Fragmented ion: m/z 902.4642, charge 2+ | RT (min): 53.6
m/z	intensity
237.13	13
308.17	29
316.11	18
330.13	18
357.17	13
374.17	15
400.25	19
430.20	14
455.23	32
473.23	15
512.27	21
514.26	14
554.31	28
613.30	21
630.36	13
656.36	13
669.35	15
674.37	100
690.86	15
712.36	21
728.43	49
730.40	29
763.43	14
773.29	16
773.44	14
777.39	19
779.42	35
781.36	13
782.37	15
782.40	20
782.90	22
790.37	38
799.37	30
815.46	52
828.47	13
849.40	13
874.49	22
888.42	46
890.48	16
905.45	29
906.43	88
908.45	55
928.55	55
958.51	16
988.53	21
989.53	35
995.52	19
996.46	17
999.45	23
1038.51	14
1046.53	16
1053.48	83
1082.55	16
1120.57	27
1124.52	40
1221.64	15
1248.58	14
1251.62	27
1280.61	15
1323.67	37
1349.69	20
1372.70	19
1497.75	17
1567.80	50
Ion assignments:
ion	m/z
b2	237.13
b3	308.17
b4	455.23
b5	554.31
y8	958.51
y11	1349.69
y13	1567.80
Peptide candidates:
* VHAFVEYEIVELAER, probability 0.90
Chemical formula: C83H126N20O25
Calculated mass: 1802.9203 Da
Error: -3.6 ppm
Cleavages seen: 5 of 14
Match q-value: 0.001
Precursor neutral mass: 1802.914 Da

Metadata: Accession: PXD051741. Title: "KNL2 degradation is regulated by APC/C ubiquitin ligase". Source organism: Arabidopsis thaliana. Sample conditions: extract: IgG bead affinity purification, in-gel tryptic digest. Digestion of the proteins employed trypsin. The data come from maXis.